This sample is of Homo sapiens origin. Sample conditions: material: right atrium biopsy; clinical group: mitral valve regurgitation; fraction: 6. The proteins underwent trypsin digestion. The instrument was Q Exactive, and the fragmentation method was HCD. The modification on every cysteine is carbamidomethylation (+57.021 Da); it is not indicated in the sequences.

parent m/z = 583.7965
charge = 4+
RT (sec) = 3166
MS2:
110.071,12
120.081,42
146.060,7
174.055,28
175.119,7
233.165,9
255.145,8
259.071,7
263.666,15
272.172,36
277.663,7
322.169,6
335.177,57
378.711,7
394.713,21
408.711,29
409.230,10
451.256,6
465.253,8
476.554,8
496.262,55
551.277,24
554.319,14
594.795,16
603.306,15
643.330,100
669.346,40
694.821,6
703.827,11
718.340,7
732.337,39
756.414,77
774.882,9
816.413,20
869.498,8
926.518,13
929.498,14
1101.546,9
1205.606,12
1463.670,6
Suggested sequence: IRFHDFLGDSW[Dioxidation]GILFSHPR
Certainty: 90%
Modifications: dioxidation on W11
Formula: C109H154N30O28
Calculated monoisotopic mass: 2331.1549 Da
Precursor error: +0.9 ppm
Matched intensity: 82%
Bonds covered: 14 of 18
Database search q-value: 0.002
Species: Homo sapiens
Measured neutral mass: 2331.157 Da
Explained peaks: y1+ = 175.119; y2+ = 272.172; y3+ = 409.230; y4+ = 496.262; y5+ = 643.330; y5++ = 322.169; y6+ = 756.414; y6++ = 378.711; y7+ = 869.498; y8+ = 926.518; b4+ = 554.319; b4++ = 277.663; b5+ = 669.346; b5++ = 335.177; b6+ = 816.413; b6++ = 408.711; b7+ = 929.498; b7++ = 465.253; b9+ = 1101.546; b9++ = 551.277; b10++ = 594.795; b11++ = 703.827; b12+ = 1463.670; b12++ = 732.337; y2-NH3+ = 255.145; b11-H2O++ = 694.821; immonium H = 110.071; immonium F = 120.081